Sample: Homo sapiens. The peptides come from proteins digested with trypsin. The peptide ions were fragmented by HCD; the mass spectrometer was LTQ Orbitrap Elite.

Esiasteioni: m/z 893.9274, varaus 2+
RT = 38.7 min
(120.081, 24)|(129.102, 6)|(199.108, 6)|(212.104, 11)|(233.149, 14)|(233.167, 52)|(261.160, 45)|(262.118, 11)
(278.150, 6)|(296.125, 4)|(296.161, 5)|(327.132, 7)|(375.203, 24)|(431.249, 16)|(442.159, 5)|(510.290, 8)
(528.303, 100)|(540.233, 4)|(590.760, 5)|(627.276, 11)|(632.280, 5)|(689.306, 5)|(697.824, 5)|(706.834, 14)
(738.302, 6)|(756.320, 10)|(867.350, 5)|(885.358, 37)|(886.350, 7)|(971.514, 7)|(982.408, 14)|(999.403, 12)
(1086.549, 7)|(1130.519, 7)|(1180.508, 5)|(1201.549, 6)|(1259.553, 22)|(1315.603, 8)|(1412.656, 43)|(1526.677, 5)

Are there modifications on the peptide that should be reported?
None to report.

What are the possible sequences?
LFNPNDDGKEEPPTTL
Confidence in the match: almost certain

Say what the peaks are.
120.08 immonium F
199.11 int PT
212.10 int NP
233.15 y2
233.17 a2
261.16 b2
262.12 int FN
278.15 int PPT-H2O
296.16 int PPT
327.13 int PND
375.20 b3
431.25 y4
442.16 int PNDD
510.29 y5-H2O
528.30 y5
627.28 int PNDDGK
697.82 y13-H2O^2
706.83 y13^2
971.51 y9
1086.55 y10
1130.52 b10
1201.55 y11
1259.55 b11
1315.60 y12
1412.66 y13
1526.68 y14

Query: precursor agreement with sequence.
The calculated m/z equals 893.9283; accordingly, the error equals -1.0 ppm.

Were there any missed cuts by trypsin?
The sequence shows 1: after K9.

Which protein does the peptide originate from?
N-alpha-acetyltransferase 15, NatA auxiliary subunit (NAA15, Q9BXJ9), residues 358 to 373.